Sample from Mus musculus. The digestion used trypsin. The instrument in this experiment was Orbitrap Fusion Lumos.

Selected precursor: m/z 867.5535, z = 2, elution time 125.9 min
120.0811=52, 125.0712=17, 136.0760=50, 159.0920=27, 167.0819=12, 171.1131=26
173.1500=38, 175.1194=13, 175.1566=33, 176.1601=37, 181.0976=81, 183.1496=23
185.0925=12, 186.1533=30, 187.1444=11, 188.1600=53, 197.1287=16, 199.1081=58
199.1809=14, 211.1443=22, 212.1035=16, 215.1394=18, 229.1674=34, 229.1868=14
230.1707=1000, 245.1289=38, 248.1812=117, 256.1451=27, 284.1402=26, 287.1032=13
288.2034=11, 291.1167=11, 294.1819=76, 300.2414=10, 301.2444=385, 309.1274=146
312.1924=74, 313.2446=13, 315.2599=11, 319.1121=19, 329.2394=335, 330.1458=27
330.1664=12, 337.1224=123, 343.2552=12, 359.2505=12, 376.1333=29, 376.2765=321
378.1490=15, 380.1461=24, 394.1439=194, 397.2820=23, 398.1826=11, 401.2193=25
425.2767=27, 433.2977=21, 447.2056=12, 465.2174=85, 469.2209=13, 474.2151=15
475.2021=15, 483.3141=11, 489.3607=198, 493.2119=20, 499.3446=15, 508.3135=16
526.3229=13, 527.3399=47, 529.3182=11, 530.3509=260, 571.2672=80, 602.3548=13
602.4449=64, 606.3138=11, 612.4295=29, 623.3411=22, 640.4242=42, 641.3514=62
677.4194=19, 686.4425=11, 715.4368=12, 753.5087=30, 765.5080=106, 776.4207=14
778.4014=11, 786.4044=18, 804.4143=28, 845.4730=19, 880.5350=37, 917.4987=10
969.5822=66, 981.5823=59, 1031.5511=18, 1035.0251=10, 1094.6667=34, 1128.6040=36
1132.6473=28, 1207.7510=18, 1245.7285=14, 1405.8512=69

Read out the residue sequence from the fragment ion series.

The precursor has m/z 867.5535 and charge 2+, which gives a neutral mass of 1733.092 Da.

y series, C-terminal residue first, counted from water plus a proton (19.018):
y1 376.2765: +357.2587 = K(+229.16)
y2 489.3607: +113.0842 = L/I
y3 602.4449: +113.0842 = L/I
y4 765.5080: +163.0631 = Y
y5 880.5350: +115.0270 = D
y6 981.5823: +101.0473 = T
y7 1094.6667: +113.0844 = L/I
y8 1207.7510: +113.0843 = L/I
y10 1405.8512: +198.1002 = a gap, perhaps P + T
Beyond the last y ion, up to the whole peptide (MH+): 328.25 = V with the terminal +229.16

Starting from a proton (1.007), the b series reads from the N-terminus:
b1 329.2394: +328.2321 = V with the terminal +229.16
b3 527.3399: +198.1005 = a gap, perhaps P + T
b4 640.4242: +113.0843 = L/I
b5 753.5087: +113.0845 = L/I
b7 969.5822: +216.0735 = a gap, perhaps D + T, or E + S
b8 1132.6473: +163.0651 = Y
b9 1245.7285: +113.0812 = L/I
MH+ - H2O - last b ion: 470.36 = a gap, perhaps K(+229.16) + L/I

These steps get as far as (+229.16)-V[gap 198.1005]LLTDYLLK(+229.16), leaving the gaps open. Leu and Ile weigh the same, so both are written L.

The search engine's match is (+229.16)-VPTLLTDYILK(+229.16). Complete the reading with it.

PT weighs 198.100, for the gap of 198.1005.
Whole peptide: calculated 1733.074 Da, measured 1733.092.

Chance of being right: 90%
Matched peaks: 230.1707: tag ion; 301.2444: a1; 329.2394: b1; 376.2765: y1; 489.3607: y2; 765.5080: y4; 294.1819: int PTL-H2O; 312.1924: int PTL; 1405.8512: y10; 969.5822: b7; 602.4449: y3; 641.3514: int PTLLTD; 981.5823: y6; 136.0760: imm. Y; 527.3399: b3; 640.4242: b4; 880.5350: y5; 1094.6667: y7; 753.5087: b5; 612.4295: a4; 1132.6473: b8; 425.2767: int PTLL; 380.1461: int TDY; 1207.7510: y8; 499.3446: a3; 1245.7285: b9; 526.3229: int PTLLT; 330.1664: int LTD; 359.2505: y1-NH3